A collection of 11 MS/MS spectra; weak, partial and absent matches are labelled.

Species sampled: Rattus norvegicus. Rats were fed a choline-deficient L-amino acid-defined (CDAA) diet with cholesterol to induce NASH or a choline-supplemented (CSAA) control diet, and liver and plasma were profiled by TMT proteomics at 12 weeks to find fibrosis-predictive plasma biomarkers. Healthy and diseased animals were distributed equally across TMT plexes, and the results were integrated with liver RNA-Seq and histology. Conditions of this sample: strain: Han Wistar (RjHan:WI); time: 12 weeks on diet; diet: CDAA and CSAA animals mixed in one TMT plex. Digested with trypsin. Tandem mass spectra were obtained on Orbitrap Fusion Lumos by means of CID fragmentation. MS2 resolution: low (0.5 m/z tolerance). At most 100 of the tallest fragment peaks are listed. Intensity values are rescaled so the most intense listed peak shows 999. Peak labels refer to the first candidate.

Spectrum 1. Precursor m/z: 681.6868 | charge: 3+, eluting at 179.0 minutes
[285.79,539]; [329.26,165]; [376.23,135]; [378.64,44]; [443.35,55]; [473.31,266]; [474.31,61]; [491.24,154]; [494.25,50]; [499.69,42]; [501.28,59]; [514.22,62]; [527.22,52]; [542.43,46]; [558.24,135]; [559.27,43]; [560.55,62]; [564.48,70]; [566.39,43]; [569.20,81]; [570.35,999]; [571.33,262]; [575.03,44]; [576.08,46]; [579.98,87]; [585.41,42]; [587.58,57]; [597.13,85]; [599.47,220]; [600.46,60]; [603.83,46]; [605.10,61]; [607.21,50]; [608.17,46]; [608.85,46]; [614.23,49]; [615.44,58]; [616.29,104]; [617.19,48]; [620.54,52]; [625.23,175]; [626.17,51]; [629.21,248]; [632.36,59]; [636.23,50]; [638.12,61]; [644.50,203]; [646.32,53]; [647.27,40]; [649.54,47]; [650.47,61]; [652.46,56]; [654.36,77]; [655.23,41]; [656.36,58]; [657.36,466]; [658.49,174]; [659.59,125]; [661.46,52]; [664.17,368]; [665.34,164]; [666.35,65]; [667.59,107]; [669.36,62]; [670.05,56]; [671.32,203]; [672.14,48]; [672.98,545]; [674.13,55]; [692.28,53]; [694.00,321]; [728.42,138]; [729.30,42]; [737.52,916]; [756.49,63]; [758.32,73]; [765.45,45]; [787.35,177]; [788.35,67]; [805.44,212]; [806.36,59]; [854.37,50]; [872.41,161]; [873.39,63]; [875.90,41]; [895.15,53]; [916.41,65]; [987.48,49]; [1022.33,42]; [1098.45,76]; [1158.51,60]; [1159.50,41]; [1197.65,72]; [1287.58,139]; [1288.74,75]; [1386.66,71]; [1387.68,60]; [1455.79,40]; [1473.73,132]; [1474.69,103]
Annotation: y1+ +K[TMT6plex] 376.23 | y2+ +P 473.31 | y3+ +P 570.35 | y3++ 285.79 | y4+ +S 657.36 | y4++ 329.26 | y5+ +V 756.49 | y8++ +EIE 564.48 | y9++ +E 629.21 | y11++ +C[Carbamidomethyl]I 765.45 | b5+ 514.22 | b7+ +C[Carbamidomethyl]I 787.35 | b8+ +E 916.41 | b10+ +EI 1158.51 | b10++ 579.98 | b11+ +E 1287.58 | b11++ 644.50 | b12+ +V 1386.66 | b12++ 694.00 | b13+ +S 1473.73 | b13++ 737.52 | b13-H2O++ 728.42 | y2+ 13C 474.31 | y3+ 13C 571.33 | y4+ 13C 658.49 | b7+ 13C 788.35 | b10+ 13C 1159.50 | b11+ 13C 1288.74 | b12+ 13C 1387.68 | b13+ 13C 1474.69
Candidates, best first: {"TDSPLC[Carbamidomethyl]IEEIEVSPPK[TMT6plex]": 0.99}
Matched intensity: 52%
Protein's organism: Rattus norvegicus

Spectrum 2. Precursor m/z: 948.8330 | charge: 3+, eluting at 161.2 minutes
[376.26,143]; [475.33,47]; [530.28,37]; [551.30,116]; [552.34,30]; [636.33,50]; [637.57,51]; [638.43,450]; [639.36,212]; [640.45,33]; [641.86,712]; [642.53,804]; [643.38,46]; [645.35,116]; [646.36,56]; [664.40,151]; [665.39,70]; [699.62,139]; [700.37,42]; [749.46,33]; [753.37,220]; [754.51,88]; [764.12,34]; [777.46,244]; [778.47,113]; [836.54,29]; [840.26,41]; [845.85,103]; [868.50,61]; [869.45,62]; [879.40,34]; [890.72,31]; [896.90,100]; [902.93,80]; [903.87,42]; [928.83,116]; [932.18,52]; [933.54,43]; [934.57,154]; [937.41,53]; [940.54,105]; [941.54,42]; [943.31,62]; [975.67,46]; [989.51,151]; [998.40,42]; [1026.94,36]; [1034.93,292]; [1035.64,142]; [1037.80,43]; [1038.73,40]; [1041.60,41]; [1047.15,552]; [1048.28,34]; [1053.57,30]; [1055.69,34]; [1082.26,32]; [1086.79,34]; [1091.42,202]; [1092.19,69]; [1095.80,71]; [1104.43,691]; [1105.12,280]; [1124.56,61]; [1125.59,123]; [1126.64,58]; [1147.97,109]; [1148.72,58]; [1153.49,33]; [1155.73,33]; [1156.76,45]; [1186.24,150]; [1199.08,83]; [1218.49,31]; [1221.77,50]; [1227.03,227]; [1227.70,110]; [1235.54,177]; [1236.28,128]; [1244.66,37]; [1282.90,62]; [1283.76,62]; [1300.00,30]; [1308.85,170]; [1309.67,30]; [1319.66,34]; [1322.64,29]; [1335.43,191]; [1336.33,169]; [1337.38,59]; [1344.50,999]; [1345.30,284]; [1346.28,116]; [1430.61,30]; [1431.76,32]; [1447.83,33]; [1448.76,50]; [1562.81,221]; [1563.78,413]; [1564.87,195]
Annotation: y1+ +K[TMT6plex] 376.26 | y2+ +V 475.33 | y3+ +Y 638.43 | y4+ +D 753.37 | y5+ +D 868.50 | y7+ +GK[TMT6plex] 1282.90 | y7++ 641.86 | y8++ +N[Deamidated] 699.62 | y9++ +E 764.12 | y10++ +Y 845.85 | y13++ +YTN 1034.93 | y14++ +I 1091.42 | y15++ +L 1147.97 | b3+ +[TMT6plex]-YGT 551.30 | b4+ +L 664.40 | b5+ +I 777.46 | b6+ +Y 940.54 | b7+ +T 1041.60 | b8+ +N 1155.73 | b10+ +YE 1447.83 | b11+ +N[Deamidated] 1562.81 | b13++ +GK[TMT6plex] 989.51 | b15++ +DD 1104.43 | b17++ +YV 1235.54 | a5+ 749.46 | b3+ 13C 552.34 | y3+ 13C 639.36 | b4+ 13C 665.39 | y4+ 13C 754.51 | b5+ 13C 778.47 | b6+ 13C 941.54 | y7+ 13C 1283.76
Candidates, best first: {"[TMT6plex]-YGTLIYTNYEN[Deamidated]GK[TMT6plex]DDYVK[TMT6plex]": 0.98}
Matched intensity: 40%
Protein's organism: Rattus norvegicus

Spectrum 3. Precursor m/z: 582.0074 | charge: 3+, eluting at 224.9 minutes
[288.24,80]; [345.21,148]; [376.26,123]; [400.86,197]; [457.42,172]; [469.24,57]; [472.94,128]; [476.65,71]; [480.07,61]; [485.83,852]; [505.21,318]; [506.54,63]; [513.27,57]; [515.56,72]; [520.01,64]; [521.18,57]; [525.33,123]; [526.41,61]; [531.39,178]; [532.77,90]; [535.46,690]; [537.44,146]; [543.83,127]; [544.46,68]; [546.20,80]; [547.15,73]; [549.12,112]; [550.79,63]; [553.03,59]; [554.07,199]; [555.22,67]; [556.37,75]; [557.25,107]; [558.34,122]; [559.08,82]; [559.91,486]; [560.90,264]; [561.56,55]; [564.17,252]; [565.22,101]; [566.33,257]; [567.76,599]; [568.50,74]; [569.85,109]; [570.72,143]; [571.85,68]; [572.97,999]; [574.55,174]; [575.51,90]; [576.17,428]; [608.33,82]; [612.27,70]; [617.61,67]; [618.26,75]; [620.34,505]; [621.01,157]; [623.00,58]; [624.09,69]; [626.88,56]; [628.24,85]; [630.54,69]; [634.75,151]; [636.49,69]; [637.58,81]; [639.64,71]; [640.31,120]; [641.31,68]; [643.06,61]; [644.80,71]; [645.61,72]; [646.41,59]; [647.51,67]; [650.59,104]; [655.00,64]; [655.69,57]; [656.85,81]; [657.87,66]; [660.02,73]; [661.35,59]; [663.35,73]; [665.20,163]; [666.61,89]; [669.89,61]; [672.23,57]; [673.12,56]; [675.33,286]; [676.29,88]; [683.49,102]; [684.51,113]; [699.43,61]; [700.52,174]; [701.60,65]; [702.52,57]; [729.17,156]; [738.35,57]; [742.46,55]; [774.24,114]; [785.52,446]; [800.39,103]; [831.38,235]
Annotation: y3+ +GLR 345.21 | y4+ +C[Carbamidomethyl] 505.21 | y6+ +VA 675.33 | y8+ +GV 831.38 | y9++ +L 472.94 | y13++ 634.75 | b6+ 800.39 | b7++ +L 457.42 | b8++ +G 485.83 | b9++ +V 535.46 | b11++ +VA 620.34 | b12++ +C[Carbamidomethyl] 700.52 | b14++ +GL 785.52 | y6+ 13C 676.29
Candidates, best first: {"[TMT6plex]-VFPGVALGVVAC[Carbamidomethyl]GLR": 0.99}
Matched intensity: 30%
Protein's organism: Rattus norvegicus

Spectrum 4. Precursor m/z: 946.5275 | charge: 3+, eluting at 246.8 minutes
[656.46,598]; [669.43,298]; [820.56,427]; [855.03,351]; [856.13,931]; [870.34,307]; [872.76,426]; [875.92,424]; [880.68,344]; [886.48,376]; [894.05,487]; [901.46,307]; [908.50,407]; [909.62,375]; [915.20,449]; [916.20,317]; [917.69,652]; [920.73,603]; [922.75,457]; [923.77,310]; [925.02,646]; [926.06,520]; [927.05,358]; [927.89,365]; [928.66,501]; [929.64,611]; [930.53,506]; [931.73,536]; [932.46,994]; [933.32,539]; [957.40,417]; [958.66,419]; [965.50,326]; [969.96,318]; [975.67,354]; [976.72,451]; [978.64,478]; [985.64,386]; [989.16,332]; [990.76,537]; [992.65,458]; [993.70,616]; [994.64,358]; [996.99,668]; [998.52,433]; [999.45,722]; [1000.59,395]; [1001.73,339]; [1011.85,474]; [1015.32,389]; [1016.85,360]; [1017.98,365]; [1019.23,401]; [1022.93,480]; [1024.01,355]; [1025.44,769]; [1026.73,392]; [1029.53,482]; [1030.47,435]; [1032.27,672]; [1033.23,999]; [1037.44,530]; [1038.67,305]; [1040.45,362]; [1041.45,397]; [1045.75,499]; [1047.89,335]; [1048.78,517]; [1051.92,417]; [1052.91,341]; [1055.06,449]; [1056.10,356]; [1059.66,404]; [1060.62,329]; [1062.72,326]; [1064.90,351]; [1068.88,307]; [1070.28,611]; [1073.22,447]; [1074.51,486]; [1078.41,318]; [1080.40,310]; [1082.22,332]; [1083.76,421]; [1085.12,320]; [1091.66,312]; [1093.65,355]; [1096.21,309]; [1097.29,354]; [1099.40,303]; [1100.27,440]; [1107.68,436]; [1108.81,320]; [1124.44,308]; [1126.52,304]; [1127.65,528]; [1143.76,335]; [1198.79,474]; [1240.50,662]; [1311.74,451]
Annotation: y8+ 886.48 | y9+ +L 999.45 | y10+ +Q 1127.65 | y11+ +L 1240.50 | y15++ 820.56 | y19++ 1085.12 | b5+ 669.43 | b7+ +C[Carbamidomethyl]Q 957.40 | y9+ 13C 1000.59
Candidates, best first: {"[TMT6plex]-LLAAAC[Carbamidomethyl]QLQLN[Deamidated]GNLQLELGEVLAR": 0.35, "[TMT6plex]-LLAAAC[Carbamidomethyl]QLQLNGN[Deamidated]LQLELGEVLAR": 0.10}

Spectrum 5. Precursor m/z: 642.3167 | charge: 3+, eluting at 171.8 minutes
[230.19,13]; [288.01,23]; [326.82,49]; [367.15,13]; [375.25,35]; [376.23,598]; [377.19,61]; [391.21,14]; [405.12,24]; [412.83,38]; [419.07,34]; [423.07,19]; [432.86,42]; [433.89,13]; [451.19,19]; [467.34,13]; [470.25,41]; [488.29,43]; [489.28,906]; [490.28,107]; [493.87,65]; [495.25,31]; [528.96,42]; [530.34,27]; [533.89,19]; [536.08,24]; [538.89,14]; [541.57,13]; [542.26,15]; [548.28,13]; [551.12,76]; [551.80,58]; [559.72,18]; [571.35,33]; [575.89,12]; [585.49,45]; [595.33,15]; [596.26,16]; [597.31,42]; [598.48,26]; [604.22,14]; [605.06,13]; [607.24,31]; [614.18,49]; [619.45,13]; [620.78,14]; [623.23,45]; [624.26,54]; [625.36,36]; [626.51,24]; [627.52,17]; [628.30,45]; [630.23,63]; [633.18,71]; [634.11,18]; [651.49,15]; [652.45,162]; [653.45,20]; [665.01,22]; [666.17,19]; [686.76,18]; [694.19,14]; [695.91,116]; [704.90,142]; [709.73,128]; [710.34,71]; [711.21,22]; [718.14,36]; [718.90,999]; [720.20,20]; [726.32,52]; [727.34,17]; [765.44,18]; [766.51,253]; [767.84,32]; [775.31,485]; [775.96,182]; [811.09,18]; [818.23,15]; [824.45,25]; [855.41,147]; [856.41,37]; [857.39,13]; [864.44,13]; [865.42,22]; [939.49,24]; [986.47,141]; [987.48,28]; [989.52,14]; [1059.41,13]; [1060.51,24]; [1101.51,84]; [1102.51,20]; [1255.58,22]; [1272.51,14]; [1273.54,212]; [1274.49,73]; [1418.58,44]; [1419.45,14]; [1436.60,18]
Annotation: y1+ +K[TMT6plex] 376.23 | y2+ +L 489.28 | y3+ +Y 652.45 | y3++ 326.82 | y5+ +N[Deamidated]G 824.45 | y5++ 412.83 | y6+ +D 939.49 | y6++ 470.25 | y9++ +EEM 665.01 | b3+ +[TMT6plex]-FGY 597.31 | b4+ +E 726.32 | b5+ +E 855.41 | b6+ +M 986.47 | b6++ 493.87 | b7+ +D 1101.51 | b9+ +N[Deamidated]G 1273.54 | b10+ +Y 1436.60 | b10++ 718.90 | b9-H2O+ 1255.58 | b9-H2O++ 628.30 | b10-H2O+ 1418.58 | b10-H2O++ 709.73 | b11-H2O++ or y11-NH3++ 766.51 | b11++ or y11++ 775.31 | y2+ 13C 490.28 | y3+ 13C 653.45 | b4+ 13C 727.34 | b5+ 13C 856.41 | b6+ 13C 987.48 | b7+ 13C 1102.51 | b9+ 13C 1274.49 | b10-H2O+ 13C 1419.45
Candidates, best first: {"[TMT6plex]-FGYEEMDN[Deamidated]GYLK[TMT6plex]": 0.95}
Matched intensity: 69%
Protein's organism: Rattus norvegicus

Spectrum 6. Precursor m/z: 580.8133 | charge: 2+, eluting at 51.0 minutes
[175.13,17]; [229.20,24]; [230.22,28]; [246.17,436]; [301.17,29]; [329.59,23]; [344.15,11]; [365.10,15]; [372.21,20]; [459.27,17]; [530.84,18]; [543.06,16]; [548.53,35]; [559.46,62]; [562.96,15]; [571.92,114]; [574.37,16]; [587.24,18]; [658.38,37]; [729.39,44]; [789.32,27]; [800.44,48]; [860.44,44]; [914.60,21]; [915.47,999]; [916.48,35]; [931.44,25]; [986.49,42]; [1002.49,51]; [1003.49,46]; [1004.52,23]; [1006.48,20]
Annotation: y1+ +R 175.13 | y2+ +A 246.17 | y8+ 789.32 | y9+ +A 860.44 | b1+ +[TMT6plex]-A 301.17 | b2+ +A 372.21 | b3+ +S 459.27 | b5+ +QA 658.38 | b6+ +A 729.39 | b7+ +A 800.44 | b8+ +D 915.47 | b9+ +A 986.49 | y2-NH3+ 229.20 | a4+ 559.46 | precursor-H2O++ 571.92 | b8+ 13C 916.48
Candidates, best first: {"[TMT6plex]-AASQAAADAR": 0.99}
Matched intensity: 84%

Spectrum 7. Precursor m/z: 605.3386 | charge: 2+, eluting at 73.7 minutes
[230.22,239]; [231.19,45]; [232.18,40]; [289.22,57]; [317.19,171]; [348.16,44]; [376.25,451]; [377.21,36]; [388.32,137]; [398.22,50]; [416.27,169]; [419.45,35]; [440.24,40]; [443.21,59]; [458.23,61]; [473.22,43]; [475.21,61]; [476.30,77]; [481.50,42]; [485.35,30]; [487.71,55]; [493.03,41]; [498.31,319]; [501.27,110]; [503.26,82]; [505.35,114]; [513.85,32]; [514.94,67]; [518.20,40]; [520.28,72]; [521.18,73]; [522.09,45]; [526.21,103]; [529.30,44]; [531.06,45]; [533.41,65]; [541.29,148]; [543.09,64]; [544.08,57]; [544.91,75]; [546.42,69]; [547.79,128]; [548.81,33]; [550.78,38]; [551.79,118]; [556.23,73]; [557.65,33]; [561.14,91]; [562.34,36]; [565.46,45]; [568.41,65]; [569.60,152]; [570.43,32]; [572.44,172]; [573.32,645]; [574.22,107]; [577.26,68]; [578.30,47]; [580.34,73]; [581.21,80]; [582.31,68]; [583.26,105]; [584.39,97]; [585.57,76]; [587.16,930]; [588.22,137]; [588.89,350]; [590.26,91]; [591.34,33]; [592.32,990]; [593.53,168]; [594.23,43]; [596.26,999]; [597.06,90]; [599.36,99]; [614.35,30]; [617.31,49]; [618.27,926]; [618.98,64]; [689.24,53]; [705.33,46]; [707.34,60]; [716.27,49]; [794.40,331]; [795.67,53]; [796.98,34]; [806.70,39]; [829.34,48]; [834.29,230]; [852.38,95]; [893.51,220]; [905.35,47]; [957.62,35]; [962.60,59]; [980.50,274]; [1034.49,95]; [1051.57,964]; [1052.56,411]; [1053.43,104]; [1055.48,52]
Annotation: y1+ +K[TMT6plex] 376.25 | y2+ +E 505.35 | y3+ +S 592.32 | y4+ +D 707.34 | y5+ +S 794.40 | y6+ +V 893.51 | b1+ +[TMT6plex]-S 317.19 | b2+ +V 416.27 | b3+ +S 503.26 | b4+ +D 618.27 | b5+ +S 705.33 | b6+ +E 834.29 | b2-H2O+ 398.22 | b3-H2O+ 485.35 | a1+ 289.22 | a2+ 388.32 | a3+ 475.21 | precursor-H2O++ 596.26 | y1+ 13C 377.21
Candidates, best first: {"[TMT6plex]-SVSDSEK[TMT6plex]": 0.99}
Matched intensity: 36%
Protein's organism: Rattus norvegicus

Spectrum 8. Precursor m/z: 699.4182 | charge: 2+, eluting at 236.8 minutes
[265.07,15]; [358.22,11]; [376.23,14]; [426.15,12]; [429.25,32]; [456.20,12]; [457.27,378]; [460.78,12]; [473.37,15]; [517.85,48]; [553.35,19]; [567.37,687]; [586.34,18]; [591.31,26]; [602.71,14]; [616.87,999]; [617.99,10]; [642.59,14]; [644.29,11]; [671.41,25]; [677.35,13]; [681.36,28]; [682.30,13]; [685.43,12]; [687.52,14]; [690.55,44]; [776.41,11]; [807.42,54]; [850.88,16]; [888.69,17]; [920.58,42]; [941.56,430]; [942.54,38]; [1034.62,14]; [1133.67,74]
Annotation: y5+ 591.31 | y9+ 941.56 | b3+ +[TMT6plex]-AGV 457.27 | b7+ 807.42 | b8+ +I 920.58 | b9+ +N 1034.62 | b10+ +V 1133.67 | a3+ 429.25 | y9+ 13C 942.54
Candidates, best first: {"[TMT6plex]-AGVPPGVINVVF": 0.99}
Matched intensity: 34%

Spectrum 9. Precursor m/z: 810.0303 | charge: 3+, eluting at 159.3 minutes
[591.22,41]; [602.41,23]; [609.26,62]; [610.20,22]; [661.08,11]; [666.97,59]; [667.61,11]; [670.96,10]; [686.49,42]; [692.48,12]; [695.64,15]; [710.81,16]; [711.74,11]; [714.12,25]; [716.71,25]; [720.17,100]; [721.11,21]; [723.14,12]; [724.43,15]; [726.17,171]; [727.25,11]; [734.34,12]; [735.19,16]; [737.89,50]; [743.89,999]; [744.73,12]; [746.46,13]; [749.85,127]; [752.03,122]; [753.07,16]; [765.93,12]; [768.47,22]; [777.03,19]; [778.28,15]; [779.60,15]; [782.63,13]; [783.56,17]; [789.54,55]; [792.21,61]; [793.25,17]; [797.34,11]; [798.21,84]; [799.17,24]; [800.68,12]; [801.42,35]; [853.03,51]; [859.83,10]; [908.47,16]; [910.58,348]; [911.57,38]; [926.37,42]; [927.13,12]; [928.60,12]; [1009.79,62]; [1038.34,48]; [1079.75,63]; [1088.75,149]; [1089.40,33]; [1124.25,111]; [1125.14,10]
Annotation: y6+ 609.26 | y9+ +DSD 926.37 | b8++ 602.41 | b9++ +E 666.97 | b11++ +GL 752.03 | b13++ +DS 853.03 | b14++ +D 910.58 | b18++ 1088.75 | b19++ +A 1124.25 | y6-H2O+ 591.22 | y6+ 13C 610.20
Candidates, best first: {"[TMT6plex]-ETEAHVC[Carbamidomethyl]FEGLDSDPTGTAY": 0.99}
Matched intensity: 29%
Protein's organism: Rattus norvegicus

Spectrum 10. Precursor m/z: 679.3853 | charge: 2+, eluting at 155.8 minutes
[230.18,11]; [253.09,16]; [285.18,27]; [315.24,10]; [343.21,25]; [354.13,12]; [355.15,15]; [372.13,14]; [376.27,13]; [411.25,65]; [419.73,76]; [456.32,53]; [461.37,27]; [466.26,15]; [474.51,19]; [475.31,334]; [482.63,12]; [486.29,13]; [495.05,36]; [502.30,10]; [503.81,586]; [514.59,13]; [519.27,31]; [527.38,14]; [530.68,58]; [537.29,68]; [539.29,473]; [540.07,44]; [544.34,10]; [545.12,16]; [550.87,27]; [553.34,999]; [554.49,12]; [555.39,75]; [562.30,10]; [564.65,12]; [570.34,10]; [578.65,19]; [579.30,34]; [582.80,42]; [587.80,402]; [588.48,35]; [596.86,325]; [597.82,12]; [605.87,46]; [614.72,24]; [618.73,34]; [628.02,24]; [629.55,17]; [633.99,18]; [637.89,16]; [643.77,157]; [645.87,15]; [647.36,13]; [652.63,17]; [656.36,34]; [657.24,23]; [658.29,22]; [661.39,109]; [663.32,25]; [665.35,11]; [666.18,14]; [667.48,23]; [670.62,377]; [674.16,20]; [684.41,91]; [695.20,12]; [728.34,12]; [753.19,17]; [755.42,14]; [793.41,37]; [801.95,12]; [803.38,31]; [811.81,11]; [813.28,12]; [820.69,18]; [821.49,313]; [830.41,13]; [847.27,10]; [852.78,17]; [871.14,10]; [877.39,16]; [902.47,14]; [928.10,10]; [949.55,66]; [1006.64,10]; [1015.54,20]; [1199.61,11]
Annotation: y7+ 803.38 | b1+ +[TMT6plex]-L 343.21 | b2+ +L 456.32 | b3+ +V 555.39 | b4+ +E 684.41 | b5+ +H 821.49 | b5++ 411.25 | b6+ +Q 949.55 | b6++ 475.31 | b7++ +G 503.81 | b8++ +V 553.34 | b9++ +S 596.86 | y5-H2O+ 519.27 | a5+ 793.41 | precursor-H2O++ 670.62
Candidates, best first: {"[TMT6plex]-LLVEHQGVSF": 0.99}
Matched intensity: 57%
Protein's organism: Rattus norvegicus

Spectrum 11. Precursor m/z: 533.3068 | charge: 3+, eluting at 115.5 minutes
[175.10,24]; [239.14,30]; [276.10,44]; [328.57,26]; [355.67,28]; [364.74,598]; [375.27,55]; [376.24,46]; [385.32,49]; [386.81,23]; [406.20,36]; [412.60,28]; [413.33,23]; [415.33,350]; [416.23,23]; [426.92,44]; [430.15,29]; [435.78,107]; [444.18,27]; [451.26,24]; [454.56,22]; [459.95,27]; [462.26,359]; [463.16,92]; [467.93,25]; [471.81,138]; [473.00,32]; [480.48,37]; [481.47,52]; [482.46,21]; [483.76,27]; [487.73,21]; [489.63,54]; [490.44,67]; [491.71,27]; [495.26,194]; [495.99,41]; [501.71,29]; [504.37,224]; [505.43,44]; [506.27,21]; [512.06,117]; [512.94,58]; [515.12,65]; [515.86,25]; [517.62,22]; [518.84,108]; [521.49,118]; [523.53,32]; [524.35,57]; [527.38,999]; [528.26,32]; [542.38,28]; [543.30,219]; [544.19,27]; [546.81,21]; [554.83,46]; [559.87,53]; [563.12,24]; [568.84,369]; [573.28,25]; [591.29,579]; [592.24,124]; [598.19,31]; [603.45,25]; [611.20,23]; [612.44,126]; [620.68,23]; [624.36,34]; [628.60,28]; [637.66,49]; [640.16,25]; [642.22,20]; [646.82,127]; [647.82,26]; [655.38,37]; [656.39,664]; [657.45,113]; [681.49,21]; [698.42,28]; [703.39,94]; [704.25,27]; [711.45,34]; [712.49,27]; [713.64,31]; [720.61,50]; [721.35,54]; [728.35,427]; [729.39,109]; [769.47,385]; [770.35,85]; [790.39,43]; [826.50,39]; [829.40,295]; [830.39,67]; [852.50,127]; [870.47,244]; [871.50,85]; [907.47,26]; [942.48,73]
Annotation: y1+ +R 175.10 | y3+ +SI 375.27 | y4+ +S 462.26 | y5+ +E 591.29 | y6+ +H 728.35 | y6++ 364.74 | y7+ +T 829.40 | y7++ 415.33 | y8+ +L 942.48 | y8++ 471.81 | b2+ +[TMT6plex]-EA 430.15 | b3+ +L 543.30 | b4+ +L 656.39 | b5+ +L 769.47 | b6+ +T 870.47 | b6++ 435.78 | b7++ +H 504.37 | b8++ +E 568.84 | b9++ +S 612.44 | y4-H2O+ 444.18 | y5-H2O+ 573.28 | b6-H2O+ 852.50 | b7-H2O++ 495.26 | b10-H2O++ 646.82 | b11-H2O++ 703.39 | precursor-H2O+++ 527.38 | y4+ 13C 463.16 | b3+ 13C 544.19 | y5+ 13C 592.24 | b4+ 13C 657.45 | y6+ 13C 729.39 | b5+ 13C 770.35 | y7+ 13C 830.39 | b6+ 13C 871.50
Candidates, best first: {"[TMT6plex]-EALLLTHESSIR": 0.99}
Matched intensity: 75%
Protein's organism: Rattus norvegicus